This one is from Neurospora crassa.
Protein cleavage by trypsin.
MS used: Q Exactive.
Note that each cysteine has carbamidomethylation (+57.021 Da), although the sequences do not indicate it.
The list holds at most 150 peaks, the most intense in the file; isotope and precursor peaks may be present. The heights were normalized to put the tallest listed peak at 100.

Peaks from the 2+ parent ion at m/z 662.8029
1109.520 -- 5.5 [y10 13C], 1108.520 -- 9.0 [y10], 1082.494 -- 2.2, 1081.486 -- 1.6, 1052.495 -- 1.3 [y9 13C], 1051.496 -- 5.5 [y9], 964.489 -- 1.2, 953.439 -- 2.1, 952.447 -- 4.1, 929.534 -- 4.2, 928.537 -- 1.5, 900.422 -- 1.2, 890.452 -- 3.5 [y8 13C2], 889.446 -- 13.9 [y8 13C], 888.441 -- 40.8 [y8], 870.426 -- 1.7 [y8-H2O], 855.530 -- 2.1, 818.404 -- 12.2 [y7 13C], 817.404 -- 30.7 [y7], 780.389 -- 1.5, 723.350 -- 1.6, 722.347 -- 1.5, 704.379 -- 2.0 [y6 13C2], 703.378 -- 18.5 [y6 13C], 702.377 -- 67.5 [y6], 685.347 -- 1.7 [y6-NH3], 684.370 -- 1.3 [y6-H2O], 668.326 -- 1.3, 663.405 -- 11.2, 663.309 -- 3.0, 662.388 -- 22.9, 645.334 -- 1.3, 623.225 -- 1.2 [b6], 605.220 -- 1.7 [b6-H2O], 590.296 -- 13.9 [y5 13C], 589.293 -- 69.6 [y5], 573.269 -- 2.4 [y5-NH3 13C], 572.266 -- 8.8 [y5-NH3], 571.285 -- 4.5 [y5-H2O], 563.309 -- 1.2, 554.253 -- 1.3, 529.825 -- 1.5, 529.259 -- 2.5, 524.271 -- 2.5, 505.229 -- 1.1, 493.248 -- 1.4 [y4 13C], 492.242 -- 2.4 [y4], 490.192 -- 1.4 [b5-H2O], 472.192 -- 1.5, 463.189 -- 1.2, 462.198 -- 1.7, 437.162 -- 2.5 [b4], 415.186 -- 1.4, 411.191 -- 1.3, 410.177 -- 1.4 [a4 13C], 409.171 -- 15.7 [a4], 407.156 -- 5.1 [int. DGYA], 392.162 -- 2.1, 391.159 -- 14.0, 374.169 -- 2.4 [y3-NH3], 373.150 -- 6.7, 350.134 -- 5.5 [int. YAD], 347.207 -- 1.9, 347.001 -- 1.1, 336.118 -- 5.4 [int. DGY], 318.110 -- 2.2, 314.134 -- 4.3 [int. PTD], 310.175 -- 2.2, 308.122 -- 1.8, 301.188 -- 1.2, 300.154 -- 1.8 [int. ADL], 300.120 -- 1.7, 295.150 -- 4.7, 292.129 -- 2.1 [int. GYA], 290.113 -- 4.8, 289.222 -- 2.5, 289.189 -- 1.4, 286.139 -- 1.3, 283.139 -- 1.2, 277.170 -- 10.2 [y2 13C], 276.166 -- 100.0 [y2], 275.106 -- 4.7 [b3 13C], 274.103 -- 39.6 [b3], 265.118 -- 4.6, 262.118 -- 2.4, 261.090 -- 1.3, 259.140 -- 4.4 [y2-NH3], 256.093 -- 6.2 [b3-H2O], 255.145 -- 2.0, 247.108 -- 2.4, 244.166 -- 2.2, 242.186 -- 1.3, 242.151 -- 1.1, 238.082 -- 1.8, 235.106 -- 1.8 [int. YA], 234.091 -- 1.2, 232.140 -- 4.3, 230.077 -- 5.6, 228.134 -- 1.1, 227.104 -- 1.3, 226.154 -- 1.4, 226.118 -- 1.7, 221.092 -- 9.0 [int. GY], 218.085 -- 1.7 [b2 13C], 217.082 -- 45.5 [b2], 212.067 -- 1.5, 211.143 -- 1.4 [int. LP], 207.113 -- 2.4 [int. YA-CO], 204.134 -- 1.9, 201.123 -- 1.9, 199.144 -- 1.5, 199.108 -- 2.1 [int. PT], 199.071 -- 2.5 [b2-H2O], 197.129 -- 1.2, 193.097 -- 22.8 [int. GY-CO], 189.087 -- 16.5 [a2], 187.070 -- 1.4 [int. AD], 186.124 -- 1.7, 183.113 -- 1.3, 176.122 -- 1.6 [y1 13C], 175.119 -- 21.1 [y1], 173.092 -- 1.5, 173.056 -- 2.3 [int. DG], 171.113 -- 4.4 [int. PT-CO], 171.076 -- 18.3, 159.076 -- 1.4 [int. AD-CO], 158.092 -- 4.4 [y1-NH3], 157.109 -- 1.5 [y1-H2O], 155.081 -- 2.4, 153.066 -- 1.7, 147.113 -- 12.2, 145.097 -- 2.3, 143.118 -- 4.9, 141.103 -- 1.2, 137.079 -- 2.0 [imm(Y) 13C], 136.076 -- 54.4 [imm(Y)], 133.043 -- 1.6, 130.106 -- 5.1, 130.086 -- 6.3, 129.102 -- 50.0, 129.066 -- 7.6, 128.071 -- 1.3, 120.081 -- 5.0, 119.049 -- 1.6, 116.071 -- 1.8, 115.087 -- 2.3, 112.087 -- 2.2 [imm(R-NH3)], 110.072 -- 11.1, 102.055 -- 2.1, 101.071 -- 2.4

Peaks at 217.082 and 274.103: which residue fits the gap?
The match is glycine (G): gap 57.021, residue mass 57.021.

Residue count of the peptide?
Length: 12 residues.

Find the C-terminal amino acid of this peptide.
Arginine, i.e. R.

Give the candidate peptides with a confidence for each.
- TDGYADLPTDTR (99%)